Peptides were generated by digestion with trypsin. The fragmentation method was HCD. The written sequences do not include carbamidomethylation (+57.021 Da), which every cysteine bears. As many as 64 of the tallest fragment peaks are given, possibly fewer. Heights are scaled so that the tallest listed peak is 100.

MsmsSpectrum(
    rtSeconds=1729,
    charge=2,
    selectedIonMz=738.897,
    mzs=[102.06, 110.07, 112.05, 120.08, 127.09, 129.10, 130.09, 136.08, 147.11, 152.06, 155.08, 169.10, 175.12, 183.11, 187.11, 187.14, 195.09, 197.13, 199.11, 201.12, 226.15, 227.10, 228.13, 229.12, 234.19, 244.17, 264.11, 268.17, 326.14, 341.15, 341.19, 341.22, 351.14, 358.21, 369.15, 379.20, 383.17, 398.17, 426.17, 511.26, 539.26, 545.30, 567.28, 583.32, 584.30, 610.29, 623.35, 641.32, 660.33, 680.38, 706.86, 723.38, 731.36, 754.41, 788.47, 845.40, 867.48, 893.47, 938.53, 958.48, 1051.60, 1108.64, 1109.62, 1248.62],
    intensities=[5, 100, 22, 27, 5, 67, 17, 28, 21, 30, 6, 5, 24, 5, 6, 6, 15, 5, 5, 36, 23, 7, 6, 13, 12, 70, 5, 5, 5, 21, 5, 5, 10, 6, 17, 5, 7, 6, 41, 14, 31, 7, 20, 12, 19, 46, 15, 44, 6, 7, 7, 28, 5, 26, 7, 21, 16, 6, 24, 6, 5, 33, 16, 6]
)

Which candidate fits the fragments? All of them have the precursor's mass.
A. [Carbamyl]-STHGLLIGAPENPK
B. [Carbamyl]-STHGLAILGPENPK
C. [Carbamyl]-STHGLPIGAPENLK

The answer is [Carbamyl]-STHGLAILGPENPK, option B. Matching the b and y ions to the spectrum gives 12 for A, 17 for B and 8 for C.

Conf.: 99%
Peaks accounted for:
102.06 → immonium E
110.07 → immonium H
127.09 → int(GP-CO)
129.10 → y1-H2O
130.09 → y1-NH3
147.11 → y1
155.08 → int(GP)
195.09 → int(HG)
199.11 → int(PE-CO)
226.15 → y2-H2O
227.10 → int(PE)
244.17 → y2
268.17 → int(LGP)
341.15 → int(PEN)
341.19 → y3-NH3
351.14 → b3-H2O
358.21 → y3
369.15 → b3
398.17 → int(GPEN)
426.17 → b4
511.26 → a5
539.26 → b5
567.28 → y5-NH3
584.30 → y5
610.29 → b6
623.35 → y12^2+
641.32 → y6
723.38 → b7
754.41 → y7
867.48 → y8
893.47 → b9
938.53 → y9
1051.60 → y10
1108.64 → y11